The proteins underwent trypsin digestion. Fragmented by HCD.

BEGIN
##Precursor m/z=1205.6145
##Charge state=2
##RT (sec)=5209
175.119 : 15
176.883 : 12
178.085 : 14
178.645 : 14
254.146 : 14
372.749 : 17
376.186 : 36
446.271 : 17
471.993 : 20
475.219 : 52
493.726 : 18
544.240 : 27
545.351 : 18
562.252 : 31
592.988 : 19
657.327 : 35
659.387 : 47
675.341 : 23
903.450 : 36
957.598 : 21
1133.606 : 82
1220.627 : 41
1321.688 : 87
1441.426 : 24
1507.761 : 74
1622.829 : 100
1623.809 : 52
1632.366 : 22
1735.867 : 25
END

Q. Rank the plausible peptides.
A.
#1 PTFESLLDSVTSPVYDNVALSR (confidence 99%)

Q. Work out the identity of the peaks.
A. 1622.829 (y15+), 1321.688 (y12+), 1133.606 (y10+), 1507.761 (y14+), 475.219 (b4+), 659.387 (y6+), 1220.627 (y11+), 903.450 (b8+), 657.327 (b6-H2O+), 562.252 (b5+), 544.240 (b5-H2O+), 1735.867 (y16+), 675.341 (b6+), 545.351 (y5+), 446.271 (y4+), 175.119 (y1+)

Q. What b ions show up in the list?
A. b4, b5, b6 and b8.

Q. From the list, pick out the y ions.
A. y1, y4, y5, y6, y10, y11, y12, y14, y15 and y16.

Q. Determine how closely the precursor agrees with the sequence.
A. Using the theoretical m/z of 1205.6105, one obtains an error of +3.3 ppm.

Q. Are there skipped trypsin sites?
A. No, none.